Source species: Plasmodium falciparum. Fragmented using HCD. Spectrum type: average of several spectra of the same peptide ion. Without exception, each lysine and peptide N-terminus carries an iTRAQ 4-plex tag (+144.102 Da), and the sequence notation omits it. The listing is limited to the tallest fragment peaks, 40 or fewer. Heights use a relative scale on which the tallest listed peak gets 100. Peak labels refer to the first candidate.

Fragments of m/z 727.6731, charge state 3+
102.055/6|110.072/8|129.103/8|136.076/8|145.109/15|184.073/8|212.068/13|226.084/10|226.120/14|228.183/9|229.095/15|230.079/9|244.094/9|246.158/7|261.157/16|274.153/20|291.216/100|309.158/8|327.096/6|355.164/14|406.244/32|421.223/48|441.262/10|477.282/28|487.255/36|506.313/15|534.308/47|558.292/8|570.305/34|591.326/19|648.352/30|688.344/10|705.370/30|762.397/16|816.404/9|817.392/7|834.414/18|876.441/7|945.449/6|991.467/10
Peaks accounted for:
102.055: imm E
145.109: tag ion
226.084: int. EN-H2O
229.095: int. NN
230.079: int. ND
244.094: int. EN
246.158: a(1)
261.157: int. FI
274.153: b(1)
291.216: y(1)
406.244: y(2)
421.223: b(2)
477.282: y(3)
506.313: a(3)
534.308: b(3)
591.326: y(4)
648.352: b(4)
688.344: y(5)-NH3
705.370: y(5)
762.397: b(5)
816.404: y(6)-H2O
817.392: y(6)-NH3
834.414: y(6)
876.441: b(6)
945.449: y(7)-NH3
991.467: b(7)
Proposed peptide: EFINNNDNNQENNADK, firm
Modified residues: only the fixed ones; Formula: C83[13C]6H137N27[15N]2O35; Calculated mass: 2179.9974 Da; Species: Plasmodium falciparum; Residues the ladder does not order: N8-Q10